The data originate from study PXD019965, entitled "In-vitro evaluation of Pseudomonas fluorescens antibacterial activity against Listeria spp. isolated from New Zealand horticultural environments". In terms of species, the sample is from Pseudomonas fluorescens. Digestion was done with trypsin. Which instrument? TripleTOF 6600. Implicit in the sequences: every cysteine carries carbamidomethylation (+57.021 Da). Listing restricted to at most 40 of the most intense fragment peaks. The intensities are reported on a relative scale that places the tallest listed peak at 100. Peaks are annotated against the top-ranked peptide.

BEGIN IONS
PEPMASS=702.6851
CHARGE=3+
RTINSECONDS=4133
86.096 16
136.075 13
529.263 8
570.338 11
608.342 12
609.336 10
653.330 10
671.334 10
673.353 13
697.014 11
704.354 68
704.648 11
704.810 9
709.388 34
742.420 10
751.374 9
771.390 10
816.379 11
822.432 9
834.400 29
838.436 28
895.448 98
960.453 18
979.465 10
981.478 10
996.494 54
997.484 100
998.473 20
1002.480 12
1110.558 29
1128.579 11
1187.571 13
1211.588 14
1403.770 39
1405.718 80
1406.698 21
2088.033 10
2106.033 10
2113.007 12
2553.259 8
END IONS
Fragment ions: y8 895.448, y9 996.494, y6 709.388, b9 1110.558, b7 834.400, y7 838.436, imm(L/I) 86.096, b10 1211.588, imm(Y) 136.075, y5 608.342, precursor-NH3(3+) 697.014, b7-H2O 816.379, b6 671.334, b8-H2O 979.465, b6-H2O 653.330, precursor 2106.033
Best candidate: EGQDKIYYLTGETYAQVK (confidence 0.90)
PTMs: none
Theoretical neutral mass: 2105.0317 Da
Mass error: +0.8 ppm
Explained intensity: 43%
Bond coverage: 7 of 17
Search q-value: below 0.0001